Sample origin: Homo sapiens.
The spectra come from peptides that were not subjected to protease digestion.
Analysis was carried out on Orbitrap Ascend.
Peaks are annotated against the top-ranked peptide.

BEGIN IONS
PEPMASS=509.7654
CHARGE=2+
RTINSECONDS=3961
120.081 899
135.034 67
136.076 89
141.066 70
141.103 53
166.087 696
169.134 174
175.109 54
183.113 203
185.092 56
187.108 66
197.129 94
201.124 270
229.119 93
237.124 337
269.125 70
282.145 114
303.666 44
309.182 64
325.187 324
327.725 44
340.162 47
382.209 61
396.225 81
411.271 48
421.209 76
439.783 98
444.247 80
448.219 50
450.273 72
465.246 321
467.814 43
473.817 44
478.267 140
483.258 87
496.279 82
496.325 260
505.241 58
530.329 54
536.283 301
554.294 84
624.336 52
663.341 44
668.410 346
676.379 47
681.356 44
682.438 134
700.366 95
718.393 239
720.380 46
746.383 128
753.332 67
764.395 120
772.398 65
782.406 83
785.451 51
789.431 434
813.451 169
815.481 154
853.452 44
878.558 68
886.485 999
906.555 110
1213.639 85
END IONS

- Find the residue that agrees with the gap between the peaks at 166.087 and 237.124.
  Delta = 71.037; match: alanine (A) (residue mass 71.037).

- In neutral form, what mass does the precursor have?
  A neutral mass of 1017.516 Da follows from (m/z − 1.00728) × 2.

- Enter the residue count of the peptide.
  It has 10 residues.

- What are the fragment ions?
  166.087 y1+ +F
237.124 y2+ +A
229.119 b2+ +EV
496.279 b5+ +APV
624.336 b6+ +Q
681.356 b7+ +G
782.406 b8+ +T
505.241 y5-H2O+
772.398 y8-H2O+
282.145 b3-H2O+
478.267 b5-H2O+
663.341 b7-H2O+
764.395 b8-H2O+
201.124 a2+
325.187 int PVQ
382.209 int PVQG
396.225 int APVQ
483.258 int PVQGT
554.294 int PVQGTA
120.081 immonium F

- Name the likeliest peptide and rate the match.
  1. EVAPVQGTAF, probability 99%
Likely also present: MPAGMLIER/2 at m/z 509.27, with y4+ 530.329, y6+ 718.393, y7+ 789.431, y8+ 886.485